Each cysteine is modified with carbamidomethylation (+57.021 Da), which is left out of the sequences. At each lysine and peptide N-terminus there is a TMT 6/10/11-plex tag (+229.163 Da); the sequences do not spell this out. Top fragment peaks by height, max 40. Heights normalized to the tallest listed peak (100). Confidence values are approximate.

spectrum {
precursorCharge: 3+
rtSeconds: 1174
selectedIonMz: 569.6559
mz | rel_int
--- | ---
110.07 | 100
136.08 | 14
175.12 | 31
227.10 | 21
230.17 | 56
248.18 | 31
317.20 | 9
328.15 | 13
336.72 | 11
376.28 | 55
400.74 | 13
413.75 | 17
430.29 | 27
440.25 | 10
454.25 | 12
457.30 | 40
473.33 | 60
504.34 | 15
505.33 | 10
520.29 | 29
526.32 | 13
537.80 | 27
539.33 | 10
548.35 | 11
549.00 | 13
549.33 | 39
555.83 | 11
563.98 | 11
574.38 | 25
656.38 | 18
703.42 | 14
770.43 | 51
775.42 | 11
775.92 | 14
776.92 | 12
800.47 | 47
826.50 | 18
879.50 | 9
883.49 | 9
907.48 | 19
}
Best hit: SIPENHPETPK
Assignment confidence: almost certain
Modified residues: only the fixed ones; Molecular formula: C70[13C]8H125N17[15N]2O23; Monoisotopic mass: 1705.9405 Da; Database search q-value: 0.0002; Protein's organism: Rattus norvegicus; Residues whose order the peaks leave open: P3-E4
Peak annotations:
- 110.07: imm H
- 227.10: int. PE
- 230.17: cleaved tag
- 317.20: b1
- 328.15: int. PET
- 376.28: y1
- 400.74: y5++
- 430.29: b2
- 454.25: b6++
- 473.33: y2
- 563.98: precursor-NH3+++
- 574.38: y3
- 656.38: b4
- 703.42: y4
- 770.43: b5
- 800.47: y5
- 879.50: a6
- 907.48: b6

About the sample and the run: Taxonomy: Rattus norvegicus. Proteins were digested with trypsin. Spectra were acquired by HCD fragmentation; the instrument was Q Exactive HF.